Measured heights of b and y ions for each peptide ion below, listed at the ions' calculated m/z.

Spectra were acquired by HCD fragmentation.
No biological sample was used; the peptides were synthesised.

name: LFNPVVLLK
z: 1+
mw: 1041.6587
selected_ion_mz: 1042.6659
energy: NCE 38
mz_array: [147.113,260.197,261.160,373.281,375.203,472.255,472.349,571.324,668.471,670.392]
intensity_array: [280,400,850,260,1000,370,280,250,150,130]
annotation: ["y1","y2","b2","y3","b3","b4","y4","b5","y6","b6"]

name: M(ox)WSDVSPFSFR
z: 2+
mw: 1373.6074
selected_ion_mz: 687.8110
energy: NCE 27
mz_array: [175.119,322.187,327.174,334.122,409.219,421.154,536.181,556.288,635.249,653.341,722.281,740.373,839.441,954.468,1041.500,1227.579]
intensity_array: [40,40,10,430,50,130,170,20,80,430,30,650,260,390,1000,110]
annotation: ["y1","y2","y5^2+","b2","y3","b3","b4","y4","b5","y5","b6","y6","y7","y8","y9","y10"]

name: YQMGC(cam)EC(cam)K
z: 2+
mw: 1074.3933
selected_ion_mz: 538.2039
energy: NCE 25
mz_array: [147.113,292.129,307.143,392.643,423.170,436.186,456.672,596.217,653.238,784.279,912.337]
intensity_array: [20,570,50,10,60,20,70,20,290,1000,50]
annotation: ["y1","b2","y2","y6^2+","b3","y3","y7^2+","y4","y5","y6","y7"]

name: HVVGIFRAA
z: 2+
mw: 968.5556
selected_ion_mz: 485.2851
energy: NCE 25
mz_array: [237.135,336.203,405.243,440.761,464.262,506.309,577.346,634.367,733.436,832.504]
intensity_array: [550,90,20,10,30,20,10,200,1000,190]
annotation: ["b2","b3","b7^2+","b8^2+","y4","b5","y5","y6","y7","y8"]

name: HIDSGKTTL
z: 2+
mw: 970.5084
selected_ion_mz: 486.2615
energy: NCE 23
mz_array: [132.102,233.150,251.150,334.197,361.190,366.177,370.190,420.714,510.231,519.314,606.346,638.326,721.373,739.373,834.457]
intensity_array: [60,270,710,70,70,90,110,420,70,50,130,280,1000,130,420]
annotation: ["y1","y2","b2","y3","y7^2+","b3","b7^2+","b8^2+","b5","y5","y6","b6","y7","b7","y8"]

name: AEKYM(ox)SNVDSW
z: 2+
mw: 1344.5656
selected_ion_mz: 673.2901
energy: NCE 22
mz_array: [201.087,205.097,292.129,329.182,407.156,420.681,470.216,492.245,506.225,527.729,571.245,620.267,639.281,707.299,726.313,840.356,939.424,1017.398,1054.451,1141.483,1145.493]
intensity_array: [233,1000,907,47,256,23,47,70,93,186,372,47,395,163,116,163,582,140,954,768,279]
annotation: ["b2","y1","y2","b3","y3","b7^2+","b8^2+","b4","y4","b9^2+","b10^2+","y5","b5","y6","b6","b7","b8","y8","b9","b10","y9"]

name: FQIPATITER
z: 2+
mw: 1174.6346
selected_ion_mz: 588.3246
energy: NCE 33
mz_array: [175.119,276.134,389.218,394.219,405.209,450.761,619.341,690.378,787.431,900.515]
intensity_array: [30,620,40,70,10,10,40,40,1000,220]
annotation: ["y1","b2","b3","y7^2+","y3","y8^2+","y5","y6","y7","y8"]

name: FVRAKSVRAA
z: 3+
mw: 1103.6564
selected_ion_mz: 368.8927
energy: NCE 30
mz_array: [161.092,202.126,247.144,252.150,301.692,316.198,317.193,345.208,394.742,403.245,416.262,429.767,474.282,479.301,503.294,602.377,631.389,702.426]
intensity_array: [10,20,30,20,20,10,120,120,10,80,160,360,30,1000,440,90,30,50]
annotation: ["y2","b3^2+","b2","y5^2+","b5^2+","y6^2+","y3","b6^2+","b7^2+","b3","y4","y8^2+","b4","y9^2+","y5","b5","y6","y7"]